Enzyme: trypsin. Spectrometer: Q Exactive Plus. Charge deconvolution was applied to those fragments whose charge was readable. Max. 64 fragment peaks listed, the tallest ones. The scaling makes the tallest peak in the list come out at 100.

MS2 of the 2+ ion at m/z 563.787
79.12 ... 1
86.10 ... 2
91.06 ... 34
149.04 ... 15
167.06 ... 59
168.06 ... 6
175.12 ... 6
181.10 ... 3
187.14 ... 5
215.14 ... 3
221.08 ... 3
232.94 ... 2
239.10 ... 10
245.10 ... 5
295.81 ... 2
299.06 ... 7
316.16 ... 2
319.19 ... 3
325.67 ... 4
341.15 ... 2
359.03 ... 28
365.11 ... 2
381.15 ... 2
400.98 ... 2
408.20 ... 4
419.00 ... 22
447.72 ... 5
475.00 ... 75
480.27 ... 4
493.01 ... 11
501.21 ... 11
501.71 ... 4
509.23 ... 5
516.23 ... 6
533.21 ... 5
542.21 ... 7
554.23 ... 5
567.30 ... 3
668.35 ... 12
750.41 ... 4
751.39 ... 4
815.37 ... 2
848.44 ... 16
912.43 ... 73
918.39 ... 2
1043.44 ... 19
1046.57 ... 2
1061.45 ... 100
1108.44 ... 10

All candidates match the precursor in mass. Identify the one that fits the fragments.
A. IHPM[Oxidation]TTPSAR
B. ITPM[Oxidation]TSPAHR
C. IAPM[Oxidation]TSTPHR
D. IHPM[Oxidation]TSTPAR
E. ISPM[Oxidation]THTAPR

Result: B, ITPM[Oxidation]TSPAHR. Totals of matched b and y ions: 1 for A, 8 for B, 1 for C, 1 for D and 1 for E.

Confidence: high
Ions assigned:
* 175.12 = y1
* 480.27 = y4
* 567.30 = y5
* 668.35 = y6
* 815.37 = y7
* 408.20 = y7++
* 912.43 = y8
* 215.14 = b2
* 325.67 = y6-H2O++
* 751.39 = y7-CH4SO
* 848.44 = y8-CH4SO
* 447.72 = y8-H2O++
* 187.14 = a2
* 86.10 = imm(L/I)